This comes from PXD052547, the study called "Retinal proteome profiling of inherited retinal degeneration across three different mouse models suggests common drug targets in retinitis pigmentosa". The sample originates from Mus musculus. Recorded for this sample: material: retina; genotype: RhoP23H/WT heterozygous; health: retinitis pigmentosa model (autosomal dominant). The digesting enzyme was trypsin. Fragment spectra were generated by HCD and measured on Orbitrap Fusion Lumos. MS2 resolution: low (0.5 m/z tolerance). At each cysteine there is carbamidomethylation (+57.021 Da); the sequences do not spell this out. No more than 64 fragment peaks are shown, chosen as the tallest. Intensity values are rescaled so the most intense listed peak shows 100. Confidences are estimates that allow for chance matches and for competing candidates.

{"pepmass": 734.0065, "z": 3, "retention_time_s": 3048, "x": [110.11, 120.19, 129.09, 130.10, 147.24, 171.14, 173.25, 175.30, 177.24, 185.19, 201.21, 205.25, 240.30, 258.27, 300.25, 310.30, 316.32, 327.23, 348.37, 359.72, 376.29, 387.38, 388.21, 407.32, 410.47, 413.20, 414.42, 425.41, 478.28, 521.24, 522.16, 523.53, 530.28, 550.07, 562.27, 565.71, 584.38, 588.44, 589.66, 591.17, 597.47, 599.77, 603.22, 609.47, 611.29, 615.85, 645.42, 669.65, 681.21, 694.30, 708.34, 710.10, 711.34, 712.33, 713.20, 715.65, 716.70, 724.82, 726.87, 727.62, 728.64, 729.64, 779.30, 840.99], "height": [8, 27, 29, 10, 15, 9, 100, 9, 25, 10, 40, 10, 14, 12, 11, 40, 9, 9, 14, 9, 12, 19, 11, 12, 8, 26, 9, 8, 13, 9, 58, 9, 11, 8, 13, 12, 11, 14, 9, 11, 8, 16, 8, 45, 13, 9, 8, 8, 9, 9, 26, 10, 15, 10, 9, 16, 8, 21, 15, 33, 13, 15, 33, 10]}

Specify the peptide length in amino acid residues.
Peptide length = 20 residues.

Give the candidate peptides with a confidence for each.
TVFVGHTGDCM(ox)SLAVSPDYK - 99%

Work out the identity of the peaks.
110.11 immonium H; 120.19 immonium F; 147.24 y1; 173.25 a2; 201.21 b2; 310.30 y2; 348.37 b3; 407.32 y3-H2O; 425.41 y3; 522.16 y4; 609.47 y5; 611.29 b11^2; 708.34 y6; 711.34 b13^2; 779.30 y7

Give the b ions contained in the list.
b2, b3, b11 and b13.

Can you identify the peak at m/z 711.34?
mz=711.34; ion=b13^2; description=the first 13 residues (TVFVGHTGDCMSL), charge 2+

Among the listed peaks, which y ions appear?
y1, y2, y3, y4, y5, y6 and y7.